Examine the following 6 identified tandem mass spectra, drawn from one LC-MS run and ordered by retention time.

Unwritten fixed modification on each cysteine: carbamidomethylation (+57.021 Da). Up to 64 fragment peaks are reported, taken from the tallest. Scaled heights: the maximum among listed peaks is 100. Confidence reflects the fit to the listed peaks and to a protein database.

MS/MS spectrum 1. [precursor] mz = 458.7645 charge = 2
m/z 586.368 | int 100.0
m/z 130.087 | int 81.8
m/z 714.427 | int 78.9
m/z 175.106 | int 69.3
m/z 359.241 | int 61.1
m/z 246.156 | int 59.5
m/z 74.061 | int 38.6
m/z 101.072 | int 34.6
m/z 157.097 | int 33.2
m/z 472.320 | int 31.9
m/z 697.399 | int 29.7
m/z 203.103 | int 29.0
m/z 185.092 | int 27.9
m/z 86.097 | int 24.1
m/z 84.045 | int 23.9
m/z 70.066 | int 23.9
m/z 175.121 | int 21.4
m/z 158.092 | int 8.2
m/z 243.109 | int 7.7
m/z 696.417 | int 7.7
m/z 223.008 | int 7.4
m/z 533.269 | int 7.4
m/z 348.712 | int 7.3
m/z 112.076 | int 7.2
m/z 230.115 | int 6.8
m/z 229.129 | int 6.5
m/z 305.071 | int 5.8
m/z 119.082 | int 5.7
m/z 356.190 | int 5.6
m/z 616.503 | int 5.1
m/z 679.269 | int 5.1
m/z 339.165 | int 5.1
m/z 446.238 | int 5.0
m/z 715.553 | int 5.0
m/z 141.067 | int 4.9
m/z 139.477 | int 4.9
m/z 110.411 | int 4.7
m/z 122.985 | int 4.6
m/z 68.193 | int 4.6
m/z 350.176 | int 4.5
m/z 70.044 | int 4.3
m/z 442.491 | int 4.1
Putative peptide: TTQNLLAR [very strong]
Precursor error: +0.7 ppm | Share of listed intensity explained: 73% | Backbone bonds with an ion: 6 of 7
Fragment ions:
74.061: a1
84.045: imm(Q-NH3)
86.097: imm(L/I)
101.072: imm(Q)
158.092: y1-NH3
175.106: a2
175.121: y1
185.092: b2-H2O
203.103: b2
229.129: y2-NH3
230.115: int(TQ)
243.109: int(QN)
246.156: y2
356.190: int(QNL)
359.241: y3
472.320: y4
586.368: y5
697.399: y6-NH3
714.427: y6

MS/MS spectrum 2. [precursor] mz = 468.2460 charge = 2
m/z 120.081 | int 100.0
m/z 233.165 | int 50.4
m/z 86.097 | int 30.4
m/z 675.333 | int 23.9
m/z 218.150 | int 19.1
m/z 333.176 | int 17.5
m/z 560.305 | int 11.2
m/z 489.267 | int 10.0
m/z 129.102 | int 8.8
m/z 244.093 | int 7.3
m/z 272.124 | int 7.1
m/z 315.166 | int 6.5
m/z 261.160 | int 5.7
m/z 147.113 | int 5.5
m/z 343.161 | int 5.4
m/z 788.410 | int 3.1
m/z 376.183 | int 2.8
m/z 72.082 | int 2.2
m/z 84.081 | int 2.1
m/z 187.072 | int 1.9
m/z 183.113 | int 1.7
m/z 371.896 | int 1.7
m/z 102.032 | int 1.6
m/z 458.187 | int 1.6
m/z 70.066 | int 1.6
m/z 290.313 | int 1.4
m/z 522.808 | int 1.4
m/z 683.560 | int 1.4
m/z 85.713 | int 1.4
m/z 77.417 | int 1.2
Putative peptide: FLDAGVDAK [very strong]
Precursor error: +1.5 ppm | Share of listed intensity explained: 96% | Backbone bonds with an ion: 7 of 8
Fragment ions:
72.082: imm(V)
84.081: imm(K-NH3)
86.097: imm(L/I)
120.081: imm(F)
129.102: y1-H2O
147.113: y1
187.072: int(DA)
218.150: y2
233.165: a2
244.093: int(DAG)
261.160: b2
272.124: int(GVD)
315.166: y3-H2O
333.176: y3
343.161: int(DAGV)
376.183: b3
489.267: y5
560.305: y6
675.333: y7
788.410: y8

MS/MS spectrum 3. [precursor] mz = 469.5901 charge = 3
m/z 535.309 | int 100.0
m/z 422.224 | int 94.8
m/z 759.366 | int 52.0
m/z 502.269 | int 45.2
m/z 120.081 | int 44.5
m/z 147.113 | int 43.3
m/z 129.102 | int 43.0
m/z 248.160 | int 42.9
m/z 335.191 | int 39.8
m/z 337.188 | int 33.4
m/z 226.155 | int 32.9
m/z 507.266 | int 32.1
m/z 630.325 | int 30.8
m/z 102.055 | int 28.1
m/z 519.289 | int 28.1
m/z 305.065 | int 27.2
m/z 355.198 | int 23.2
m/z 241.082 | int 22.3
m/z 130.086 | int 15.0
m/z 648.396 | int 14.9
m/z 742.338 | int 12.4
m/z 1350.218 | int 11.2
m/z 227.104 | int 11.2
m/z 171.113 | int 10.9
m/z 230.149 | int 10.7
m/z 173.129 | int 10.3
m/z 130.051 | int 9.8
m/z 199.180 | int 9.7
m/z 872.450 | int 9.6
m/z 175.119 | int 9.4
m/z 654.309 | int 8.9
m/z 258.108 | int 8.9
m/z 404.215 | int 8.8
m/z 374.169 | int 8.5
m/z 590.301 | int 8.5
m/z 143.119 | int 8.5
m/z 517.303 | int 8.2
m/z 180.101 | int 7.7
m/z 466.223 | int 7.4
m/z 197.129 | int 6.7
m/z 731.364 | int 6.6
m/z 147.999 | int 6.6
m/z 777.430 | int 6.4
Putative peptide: KPEFQEIISSTK [very strong]
Precursor error: +2.3 ppm | Share of listed intensity explained: 77% | Backbone bonds with an ion: 10 of 11
Fragment ions:
102.055: imm(E)
120.081: imm(F)
129.102: y1-H2O
130.086: y1-NH3
147.113: y1
226.155: b2
227.104: int(PE)
230.149: y2-H2O
248.160: y2
258.108: int(QE)
335.191: y3
337.188: b3-H2O
355.198: b3
374.169: int(PEF)
404.215: y4-H2O
422.224: y4
502.269: b4
517.303: y5-H2O
535.309: y5
630.325: b5
648.396: y6
742.338: b6-NH3
759.366: b6
777.430: y7
872.450: b7

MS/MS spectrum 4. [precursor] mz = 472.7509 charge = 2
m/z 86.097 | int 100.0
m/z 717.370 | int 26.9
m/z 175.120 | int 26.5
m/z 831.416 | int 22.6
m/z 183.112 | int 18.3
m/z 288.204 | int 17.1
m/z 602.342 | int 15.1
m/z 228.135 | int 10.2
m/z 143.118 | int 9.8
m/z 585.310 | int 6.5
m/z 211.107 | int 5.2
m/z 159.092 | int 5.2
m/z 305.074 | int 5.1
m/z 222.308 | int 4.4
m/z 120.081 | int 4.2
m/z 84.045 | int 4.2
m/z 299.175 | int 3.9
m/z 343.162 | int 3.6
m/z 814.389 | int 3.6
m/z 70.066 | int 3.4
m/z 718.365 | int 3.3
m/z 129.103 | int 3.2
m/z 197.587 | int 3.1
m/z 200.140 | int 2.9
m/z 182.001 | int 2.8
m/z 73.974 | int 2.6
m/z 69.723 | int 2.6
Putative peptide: LNDQWLR [strong]
Precursor error: -0.3 ppm | Share of listed intensity explained: 79% | Backbone bonds with an ion: 5 of 6
Fragment ions:
84.045: imm(Q-NH3)
86.097: imm(L/I)
159.092: imm(W)
175.120: y1
200.140: a2
211.107: b2-NH3
228.135: b2
288.204: y2
343.162: b3
585.310: y4-NH3
602.342: y4
717.370: y5
814.389: y6-NH3
831.416: y6

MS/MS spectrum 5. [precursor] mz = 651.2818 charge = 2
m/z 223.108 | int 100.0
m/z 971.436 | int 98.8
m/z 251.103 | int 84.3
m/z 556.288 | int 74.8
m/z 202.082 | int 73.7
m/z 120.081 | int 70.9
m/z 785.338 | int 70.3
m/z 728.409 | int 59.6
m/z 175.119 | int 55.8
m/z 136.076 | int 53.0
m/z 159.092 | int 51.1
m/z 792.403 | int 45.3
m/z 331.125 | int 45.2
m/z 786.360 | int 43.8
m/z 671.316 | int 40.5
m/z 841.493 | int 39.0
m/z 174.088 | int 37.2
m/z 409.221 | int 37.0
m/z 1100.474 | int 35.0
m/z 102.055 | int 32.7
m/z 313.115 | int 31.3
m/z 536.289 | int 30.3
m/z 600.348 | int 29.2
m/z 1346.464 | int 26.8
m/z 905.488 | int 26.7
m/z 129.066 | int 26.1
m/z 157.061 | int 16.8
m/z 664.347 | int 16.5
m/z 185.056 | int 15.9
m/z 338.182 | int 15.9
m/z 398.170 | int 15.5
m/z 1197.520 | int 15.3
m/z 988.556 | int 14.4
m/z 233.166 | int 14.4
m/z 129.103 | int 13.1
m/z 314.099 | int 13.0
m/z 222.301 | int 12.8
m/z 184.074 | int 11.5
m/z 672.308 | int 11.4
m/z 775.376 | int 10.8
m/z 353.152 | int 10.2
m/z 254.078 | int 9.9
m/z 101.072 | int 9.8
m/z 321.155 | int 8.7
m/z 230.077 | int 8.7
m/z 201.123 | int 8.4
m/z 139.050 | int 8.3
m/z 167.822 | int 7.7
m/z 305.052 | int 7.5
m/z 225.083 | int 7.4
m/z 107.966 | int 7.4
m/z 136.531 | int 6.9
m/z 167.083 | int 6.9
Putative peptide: NSEWNDFAYR [very strong]
Precursor error: +1.4 ppm | Share of listed intensity explained: 50% | Backbone bonds with an ion: 7 of 9
Fragment ions:
102.055: imm(E)
120.081: imm(F)
136.076: imm(Y)
159.092: imm(W)
174.088: a2
175.119: y1
184.074: b2-H2O
185.056: b2-NH3
202.082: b2
230.077: int(ND)
313.115: b3-H2O
314.099: b3-NH3
321.155: y2-NH3
331.125: b3
338.182: y2
409.221: y3
556.288: y4
671.316: y5
971.436: y7
1100.474: y8

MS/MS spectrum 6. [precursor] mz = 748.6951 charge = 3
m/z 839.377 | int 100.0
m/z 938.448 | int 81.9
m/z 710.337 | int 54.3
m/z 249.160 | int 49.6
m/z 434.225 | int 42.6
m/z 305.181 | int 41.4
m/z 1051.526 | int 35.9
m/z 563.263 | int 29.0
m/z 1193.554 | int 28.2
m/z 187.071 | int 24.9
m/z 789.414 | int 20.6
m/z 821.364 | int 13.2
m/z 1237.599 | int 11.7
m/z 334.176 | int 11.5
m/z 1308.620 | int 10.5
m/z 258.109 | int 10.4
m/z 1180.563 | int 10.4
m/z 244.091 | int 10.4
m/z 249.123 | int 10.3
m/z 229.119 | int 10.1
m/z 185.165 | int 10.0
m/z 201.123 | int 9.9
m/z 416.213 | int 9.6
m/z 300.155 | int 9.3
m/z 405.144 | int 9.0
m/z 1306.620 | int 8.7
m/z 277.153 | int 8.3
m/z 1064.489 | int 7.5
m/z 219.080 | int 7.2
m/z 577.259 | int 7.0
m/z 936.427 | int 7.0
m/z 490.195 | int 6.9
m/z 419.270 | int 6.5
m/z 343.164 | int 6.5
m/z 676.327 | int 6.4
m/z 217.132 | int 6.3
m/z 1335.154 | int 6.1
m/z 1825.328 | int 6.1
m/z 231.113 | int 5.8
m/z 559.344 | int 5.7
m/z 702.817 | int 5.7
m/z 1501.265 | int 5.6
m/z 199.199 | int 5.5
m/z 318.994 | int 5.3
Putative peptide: IYGLNEVM(ox)AGELVEFEEGTK [very strong]
Precursor error: -1.5 ppm | Share of listed intensity explained: 86% | Backbone bonds with an ion: 13 of 19
Fragment ions:
187.071: int(GE)
201.123: int(EV-CO)
219.080: int(M(ox)A)
229.119: int(EV)
244.091: int(NE)
249.160: a2
258.109: int(AGE)
277.153: b2
300.155: int(GEL)
305.181: y3
334.176: b3
405.144: int(M(ox)AGE)
416.213: y4-H2O
434.225: y4
490.195: int(NEVM(ox))
563.263: y5
710.337: y6
789.414: b7
821.364: y7-H2O
839.377: y7
938.448: y8
1051.526: y9
1064.489: b10
1180.563: y10
1193.554: b11
1237.599: y11
1306.620: b12
1308.620: y12

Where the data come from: Digestion: trypsin. Which instrument and fragmentation? Q Exactive HF and HCD.